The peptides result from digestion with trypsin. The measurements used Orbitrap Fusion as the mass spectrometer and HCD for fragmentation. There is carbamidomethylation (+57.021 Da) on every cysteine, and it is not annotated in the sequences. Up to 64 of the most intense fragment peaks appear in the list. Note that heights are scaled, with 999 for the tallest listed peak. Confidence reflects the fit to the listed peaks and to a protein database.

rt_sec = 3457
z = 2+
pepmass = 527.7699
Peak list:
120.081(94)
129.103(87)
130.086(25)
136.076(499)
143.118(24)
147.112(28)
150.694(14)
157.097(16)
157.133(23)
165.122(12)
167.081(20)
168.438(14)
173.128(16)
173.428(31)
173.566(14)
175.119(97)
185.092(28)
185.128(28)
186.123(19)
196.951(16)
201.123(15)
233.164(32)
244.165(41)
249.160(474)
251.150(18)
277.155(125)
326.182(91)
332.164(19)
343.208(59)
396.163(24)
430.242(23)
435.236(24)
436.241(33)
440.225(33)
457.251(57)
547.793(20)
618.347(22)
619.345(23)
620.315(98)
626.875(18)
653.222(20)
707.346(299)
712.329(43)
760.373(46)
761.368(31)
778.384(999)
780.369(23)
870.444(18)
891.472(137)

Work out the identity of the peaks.
mz,ion
175.119,y1 +R
343.208,y3 +PA
457.251,y4 +N
620.315,y5 +Y
707.346,y6 +S
778.384,y7 +A
891.472,y8 +L
277.155,b2 +YL
712.329,b6
326.182,y3-NH3
440.225,y4-NH3
760.373,y7-H2O
249.160,a2
157.133,int(LA-CO)
185.128,int(LA)
136.076,immonium Y

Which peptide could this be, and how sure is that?
YLASYNPAR (confident)

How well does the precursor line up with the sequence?
m/z (calc) = 527.7694; error = +0.9 ppm.

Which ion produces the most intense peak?
Peak m/z 778.384 -> y7: the last 7 residues (ASYNPAR), charge 1+.

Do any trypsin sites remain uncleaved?
Missed cleavages: none.

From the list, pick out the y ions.
y1, y3, y4, y5, y6, y7 and y8.